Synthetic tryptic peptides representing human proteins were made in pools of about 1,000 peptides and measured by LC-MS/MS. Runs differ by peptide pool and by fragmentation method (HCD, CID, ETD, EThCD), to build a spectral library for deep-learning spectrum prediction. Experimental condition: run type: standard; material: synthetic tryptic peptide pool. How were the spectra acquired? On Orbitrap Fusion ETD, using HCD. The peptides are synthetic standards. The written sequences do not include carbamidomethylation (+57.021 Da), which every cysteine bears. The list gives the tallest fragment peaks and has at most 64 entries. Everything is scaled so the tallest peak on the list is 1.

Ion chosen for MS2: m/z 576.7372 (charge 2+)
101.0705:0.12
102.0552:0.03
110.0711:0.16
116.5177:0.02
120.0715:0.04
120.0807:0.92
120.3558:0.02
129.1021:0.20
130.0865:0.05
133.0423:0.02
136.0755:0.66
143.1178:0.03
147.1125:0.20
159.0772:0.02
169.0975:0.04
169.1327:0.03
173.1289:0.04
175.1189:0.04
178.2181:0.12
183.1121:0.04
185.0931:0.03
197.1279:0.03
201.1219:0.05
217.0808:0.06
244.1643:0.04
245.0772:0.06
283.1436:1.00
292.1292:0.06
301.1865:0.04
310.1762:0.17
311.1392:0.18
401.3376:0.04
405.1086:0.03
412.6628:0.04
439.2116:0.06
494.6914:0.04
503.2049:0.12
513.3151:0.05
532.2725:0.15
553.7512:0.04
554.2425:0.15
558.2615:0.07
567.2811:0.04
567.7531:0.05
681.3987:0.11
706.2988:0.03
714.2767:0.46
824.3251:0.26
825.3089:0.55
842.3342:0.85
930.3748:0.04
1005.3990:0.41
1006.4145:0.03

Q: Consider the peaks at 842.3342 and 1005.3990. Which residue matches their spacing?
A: The gap amounts to 163.0648; the matching residue is tyrosine (Y) at residue mass 163.0633.

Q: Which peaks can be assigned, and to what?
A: 147.11 is y1 +K; 310.18 is y2 +Y; 554.24 is y4 +DE; 842.33 is y6 +QC; 1005.40 is y7 +Y; 503.20 is y7^2; 311.14 is b2 +FY; 129.10 is y1-H2O; 130.09 is y1-NH3; 824.33 is y6-H2O; 412.66 is y6-H2O^2; 494.69 is y7-NH3^2; 283.14 is a2; 217.08 is internal DE-CO; 245.08 is internal DE; 292.13 is internal YQ; 405.11 is internal CDE; 101.07 is imm. Q; 102.06 is imm. E; 120.08 is imm. F; 133.04 is imm. C(cam); 136.08 is imm. Y; 1006.41 is y7 13C

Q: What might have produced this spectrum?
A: FYQCDEYK
Confidence: very high, 99%
Close rivals: none

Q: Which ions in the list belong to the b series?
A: b2.

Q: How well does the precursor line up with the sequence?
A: Against the calculated m/z of 576.7370, the error is +0.4 ppm.

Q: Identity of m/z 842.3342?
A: The peak at m/z 842.3342 comes from y6, that is, the last 6 residues (QCDEYK), charge 1+.